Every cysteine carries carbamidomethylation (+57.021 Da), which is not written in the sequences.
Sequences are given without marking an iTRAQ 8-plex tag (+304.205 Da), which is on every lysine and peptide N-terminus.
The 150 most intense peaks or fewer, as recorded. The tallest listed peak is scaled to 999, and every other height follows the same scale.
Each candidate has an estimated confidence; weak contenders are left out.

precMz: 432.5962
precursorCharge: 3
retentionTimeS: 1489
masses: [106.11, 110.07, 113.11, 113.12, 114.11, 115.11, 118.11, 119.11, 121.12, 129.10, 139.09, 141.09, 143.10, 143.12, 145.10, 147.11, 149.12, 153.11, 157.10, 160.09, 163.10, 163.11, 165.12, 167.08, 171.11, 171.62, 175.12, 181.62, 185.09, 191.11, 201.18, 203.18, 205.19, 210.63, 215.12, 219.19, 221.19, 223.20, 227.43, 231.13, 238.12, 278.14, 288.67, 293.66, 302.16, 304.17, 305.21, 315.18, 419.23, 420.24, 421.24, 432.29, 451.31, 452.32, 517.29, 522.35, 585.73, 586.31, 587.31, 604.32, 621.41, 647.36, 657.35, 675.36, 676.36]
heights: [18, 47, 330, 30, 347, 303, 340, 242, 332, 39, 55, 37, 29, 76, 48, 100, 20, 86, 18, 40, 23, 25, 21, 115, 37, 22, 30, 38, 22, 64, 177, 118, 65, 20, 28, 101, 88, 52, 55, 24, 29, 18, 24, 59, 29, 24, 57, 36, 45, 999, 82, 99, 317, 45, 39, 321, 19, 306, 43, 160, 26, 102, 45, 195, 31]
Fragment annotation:
m/z 113.11: reporter
m/z 113.12: reporter
m/z 114.11: reporter
m/z 115.11: reporter
m/z 118.11: reporter
m/z 119.11: reporter
m/z 121.12: reporter
m/z 143.12: internal AV-CO
m/z 171.11: internal AV
m/z 305.21: tag ion
m/z 420.24: b1
m/z 421.24: b1 M+1
m/z 451.31: y1
m/z 452.32: y1 M+1
m/z 517.29: b2
m/z 522.35: y2
m/z 586.31: b3-H2O
m/z 587.31: b3-H2O M+1
m/z 604.32: b3
m/z 621.41: y3
m/z 647.36: a4
m/z 657.35: b4-H2O
m/z 675.36: b4
m/z 676.36: b4 M+1
Putative peptide: DPSAVAK (near certain, 98%)
Theoretical neutral mass: 1294.7706 Da
Mass error: -3.0 ppm
Intensity explained: 71%
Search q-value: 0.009
Neutral mass: 1294.767 Da
Order not shown by the fragments: none

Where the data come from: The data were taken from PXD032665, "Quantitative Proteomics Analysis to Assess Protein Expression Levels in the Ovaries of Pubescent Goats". organism=Capra hircus. Sample details: strain: Anhui white goat; material: ovary; itraq mix: prepubertal and pubertal ovaries. The peptides come from proteins digested with trypsin. The mass spectrometer used for acquisition was Q Exactive HF.